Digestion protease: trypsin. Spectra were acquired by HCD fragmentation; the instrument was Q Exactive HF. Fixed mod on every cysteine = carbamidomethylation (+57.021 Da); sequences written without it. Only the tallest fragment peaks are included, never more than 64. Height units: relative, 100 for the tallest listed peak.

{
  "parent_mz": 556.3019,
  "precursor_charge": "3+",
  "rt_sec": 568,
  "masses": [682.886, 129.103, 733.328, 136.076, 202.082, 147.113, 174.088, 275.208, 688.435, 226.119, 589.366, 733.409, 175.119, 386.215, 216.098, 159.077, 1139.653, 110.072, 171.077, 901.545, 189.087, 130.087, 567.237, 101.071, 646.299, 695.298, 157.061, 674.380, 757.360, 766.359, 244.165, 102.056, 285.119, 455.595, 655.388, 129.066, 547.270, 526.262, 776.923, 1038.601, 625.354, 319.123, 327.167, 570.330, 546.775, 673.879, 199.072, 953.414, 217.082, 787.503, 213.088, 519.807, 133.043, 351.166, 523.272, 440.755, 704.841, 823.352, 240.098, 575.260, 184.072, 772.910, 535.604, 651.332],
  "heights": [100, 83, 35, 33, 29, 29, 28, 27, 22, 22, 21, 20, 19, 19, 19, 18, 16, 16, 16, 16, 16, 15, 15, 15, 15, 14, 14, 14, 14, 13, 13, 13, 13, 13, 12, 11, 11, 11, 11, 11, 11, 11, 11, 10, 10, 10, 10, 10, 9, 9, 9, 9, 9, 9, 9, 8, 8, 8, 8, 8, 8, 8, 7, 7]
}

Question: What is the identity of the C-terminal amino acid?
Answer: Lysine (K).

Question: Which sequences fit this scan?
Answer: NSTPQTHNVVNTVKK - very strong

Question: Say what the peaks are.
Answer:
| m/z | ion |
|---|---|
| 101.071 | immonium Q |
| 110.072 | immonium H |
| 129.103 | y1-H2O |
| 130.087 | y1-NH3 |
| 147.113 | y1 |
| 171.077 | internal ST-H2O |
| 174.088 | a2 |
| 184.072 | b2-H2O |
| 189.087 | internal ST |
| 202.082 | b2 |
| 216.098 | internal NT |
| 226.119 | internal PQ |
| 275.208 | y2 |
| 285.119 | b3-H2O |
| 327.167 | internal TPQ |
| 455.595 | y12+++ |
| 519.807 | y9++ |
| 570.330 | y10++ |
| 589.366 | y5 |
| 625.354 | y11-H2O++ |
| 673.879 | y12-H2O++ |
| 674.380 | y12-H2O++ M+1 |
| 682.886 | y12++ |
| 688.435 | y6 |
| 733.409 | y13++ |
| 776.923 | y14++ |
| 787.503 | y7 |
| 901.545 | y8 |
| 1038.601 | y9 |
| 1139.653 | y10 |